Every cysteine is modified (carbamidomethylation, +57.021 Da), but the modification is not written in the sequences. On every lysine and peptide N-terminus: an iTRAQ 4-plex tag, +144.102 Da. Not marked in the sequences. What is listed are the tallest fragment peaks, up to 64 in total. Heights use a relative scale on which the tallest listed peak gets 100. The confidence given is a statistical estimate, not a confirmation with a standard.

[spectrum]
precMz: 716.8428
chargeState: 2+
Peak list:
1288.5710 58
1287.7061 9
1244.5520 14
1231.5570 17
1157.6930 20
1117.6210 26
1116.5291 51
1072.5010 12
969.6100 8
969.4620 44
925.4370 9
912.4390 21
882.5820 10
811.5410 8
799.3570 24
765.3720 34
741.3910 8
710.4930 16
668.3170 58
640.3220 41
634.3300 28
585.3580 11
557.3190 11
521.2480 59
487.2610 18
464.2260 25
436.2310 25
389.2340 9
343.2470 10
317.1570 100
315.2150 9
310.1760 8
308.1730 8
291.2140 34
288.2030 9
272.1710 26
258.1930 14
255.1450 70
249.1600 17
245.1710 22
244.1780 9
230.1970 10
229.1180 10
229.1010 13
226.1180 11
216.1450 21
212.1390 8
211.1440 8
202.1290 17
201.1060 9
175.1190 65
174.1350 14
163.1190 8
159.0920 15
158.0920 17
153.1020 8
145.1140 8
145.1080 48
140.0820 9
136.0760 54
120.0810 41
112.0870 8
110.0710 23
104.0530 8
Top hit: GDFGFMFGGTPR
Confidence: near certain
Formula: C63[13C]3H93N16[15N]O17S | Theoretical neutral mass: 1431.6727 Da | Precursor mass error: -1.2 ppm | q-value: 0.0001 | Protein match: DnaJ homolog subfamily B member 11 (Dnajb11, Q99KV1) | Order not shown by the fragments: G8-T10
Marked peaks: 317.1570 b2 | 255.1450 y2-17 | 175.1190 y1 | 521.2480 b4 | 668.3170 b5 | 1116.5291 y10 | 145.1080 whole tag | 969.4620 y9 | 640.3220 a5 | 120.0810 immonium F | 765.3720 y7 | 634.3300 y6 | 272.1710 y2 | 436.2310 a3 | 464.2260 b3 | 799.3570 b6 | 912.4390 y8 | 487.2610 y5 | 158.0920 y1-17 | 202.1290 b1 | 1231.5570 y11 | 174.1350 a1 | 112.0870 immonium R-17 | 104.0530 immonium M

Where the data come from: The sample under study is from Mus musculus. Recorded for this sample: material: sperm; itraq mix: Cmtm4 knockout and wild type. The peptides come from proteins digested with trypsin. Instrument | Q Exactive.